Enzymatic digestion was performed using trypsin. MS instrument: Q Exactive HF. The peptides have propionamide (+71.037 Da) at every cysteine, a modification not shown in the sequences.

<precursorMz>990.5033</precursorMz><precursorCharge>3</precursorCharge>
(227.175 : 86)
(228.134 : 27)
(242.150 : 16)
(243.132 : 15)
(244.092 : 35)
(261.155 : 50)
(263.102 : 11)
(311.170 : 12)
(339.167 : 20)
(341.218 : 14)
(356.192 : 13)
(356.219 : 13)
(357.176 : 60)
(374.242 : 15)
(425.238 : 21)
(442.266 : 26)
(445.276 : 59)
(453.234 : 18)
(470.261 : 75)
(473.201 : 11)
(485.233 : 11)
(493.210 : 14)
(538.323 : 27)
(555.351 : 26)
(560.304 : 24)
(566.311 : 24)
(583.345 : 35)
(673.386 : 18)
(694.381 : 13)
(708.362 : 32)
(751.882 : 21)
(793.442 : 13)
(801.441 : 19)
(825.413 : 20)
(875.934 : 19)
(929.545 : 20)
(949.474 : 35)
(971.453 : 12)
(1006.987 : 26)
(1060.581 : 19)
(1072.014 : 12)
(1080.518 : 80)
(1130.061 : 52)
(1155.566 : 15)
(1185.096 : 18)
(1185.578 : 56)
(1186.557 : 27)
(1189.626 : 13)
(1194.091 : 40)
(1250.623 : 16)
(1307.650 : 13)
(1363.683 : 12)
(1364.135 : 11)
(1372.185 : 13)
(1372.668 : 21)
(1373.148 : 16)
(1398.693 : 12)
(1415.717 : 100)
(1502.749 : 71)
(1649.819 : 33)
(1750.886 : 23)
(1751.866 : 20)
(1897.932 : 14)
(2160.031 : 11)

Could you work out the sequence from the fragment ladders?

Precursor m/z = 990.5033, charge = 3+, neutral mass = 2968.488 Da.

y series, C-terminal end first, starting from the mass of water plus a proton (19.018):
y2 261.155: +242.137 = possibly E + L/I, or K + N (order not shown)
y3 374.242: +113.087 = L/I
y4 445.276: +71.034 = A
y5 560.304: +115.028 = D
y6 673.386: +113.082 = L/I
y7 801.441: +128.055 = Q
y8 929.545: +128.104 = K
y9 1060.581: +131.036 = M
y10 1189.626: +129.045 = E
y12 1415.717: +226.091 = possibly E + P (order not shown)
y13 1502.749: +87.032 = S
y14 1649.819: +147.070 = F
y15 1750.886: +101.067 = T
y? 2160.031: +409.145 = a stretch that the mass alone does not identify
From the last y ion to the intact peptide (MH+): 809.46 = a stretch that the mass alone does not identify

b fragments, read from the N-terminus, starting with one proton (1.007):
b2 227.175: +226.168 = a gap consistent with L/I + L/I
b3 356.219: +129.044 = E
b4 470.261: +114.042 = N
b5 583.345: +113.084 = L/I

From b 583.345, y 2160.031 and the neutral mass: 227.13 = possibly A + R, or L/I + N, or Q + V (order not shown)

The steps fix [226.168 Da]ENL[227.13 Da][409.145 Da]TFS[226.091 Da]EMKQLDAL[242.137 Da], where a mass stands for residues that they leave open. I and L are not distinguished.

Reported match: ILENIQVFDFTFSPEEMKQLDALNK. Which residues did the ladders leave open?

226.168: IL, 226.168 by calculation
227.13: QV, 227.127 by calculation
409.145: FDF, 409.164 by calculation
226.091: PE, 226.095 by calculation
242.137: NK, 242.138 by calculation
Total: 2968.489 Da calculated, 2968.488 Da from the precursor.

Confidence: 0.99
Marked peaks: 227.175 b2, 228.134 int NI, 242.150 int IQ, 243.132 int LE, 244.092 int EN, 261.155 y2, 263.102 int FD, 339.167 int LEN-H2O, 341.218 int IQV, 356.192 int NIQ, 356.219 b3, 357.176 int LEN, 374.242 y3, 442.266 a4, 445.276 y4, 453.234 b4-NH3, 470.261 b4, 485.233 int ENIQ, 555.351 a5, 560.304 y5, 566.311 b5-NH3, 583.345 b5, 673.386 y6, 694.381 b6-NH3, 708.362 y12^2+, 751.882 y13^2+, 793.442 b7-NH3, 801.441 y7, 825.413 y14^2+, 875.934 y15^2+, 929.545 y8, 949.474 y16^2+, 1006.987 y17^2+, 1060.581 y9, 1072.014 y18-NH3^2+, 1080.518 y18^2+, 1130.061 y19^2+, 1185.578 y20-NH3^2+, 1189.626 y10, 1194.091 y20^2+, 1250.623 y21^2+, 1307.650 y22^2+, 1398.693 y12-NH3, 1415.717 y12, 1502.749 y13, 1649.819 y14, 1750.886 y15, 1897.932 y16, 2160.031 y18